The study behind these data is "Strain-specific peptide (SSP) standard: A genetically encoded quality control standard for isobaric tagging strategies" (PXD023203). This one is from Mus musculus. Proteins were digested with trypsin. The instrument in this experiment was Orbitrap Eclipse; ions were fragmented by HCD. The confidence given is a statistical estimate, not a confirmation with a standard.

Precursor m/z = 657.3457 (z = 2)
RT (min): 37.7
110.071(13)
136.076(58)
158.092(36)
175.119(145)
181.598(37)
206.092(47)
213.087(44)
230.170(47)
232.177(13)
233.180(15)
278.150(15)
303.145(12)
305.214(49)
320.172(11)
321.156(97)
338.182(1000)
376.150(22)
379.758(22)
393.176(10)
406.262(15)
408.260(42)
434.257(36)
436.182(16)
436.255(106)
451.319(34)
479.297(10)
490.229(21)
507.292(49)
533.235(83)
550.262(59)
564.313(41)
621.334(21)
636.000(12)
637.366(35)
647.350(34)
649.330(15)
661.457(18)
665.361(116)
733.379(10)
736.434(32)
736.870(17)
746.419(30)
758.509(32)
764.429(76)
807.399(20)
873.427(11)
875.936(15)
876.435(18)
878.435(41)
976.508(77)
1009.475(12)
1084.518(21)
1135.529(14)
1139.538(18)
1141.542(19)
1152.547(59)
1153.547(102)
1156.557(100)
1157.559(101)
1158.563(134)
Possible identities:
  (+304.21)-MAGTVPDYR	0.99
Chemical formula: C51[13C]7H93N13[15N]2O17S | Calculated monoisotopic mass: 1312.6770 Da | Bond coverage: 7 of 8 | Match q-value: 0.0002 | Species: Mus musculus
Identified fragments: 338.182 -> y2, 175.119 -> y1, 665.361 -> b4, 436.255 -> b1, 321.156 -> y2-NH3, 533.235 -> y4-NH3, 976.508 -> b7, 764.429 -> b5, 550.262 -> y4, 136.076 -> Y immonium, 305.214 -> whole tag, 507.292 -> b2, 213.087 -> int PD, 408.260 -> a1, 564.313 -> b3, 878.435 -> y8, 158.092 -> y1-NH3, 637.366 -> a4, 647.350 -> b4-H2O, 736.434 -> a5, 746.419 -> b5-H2O, 376.150 -> int PDY, 807.399 -> y7, 436.182 -> y3-NH3, 649.330 -> y5, 320.172 -> y2-H2O, 479.297 -> a2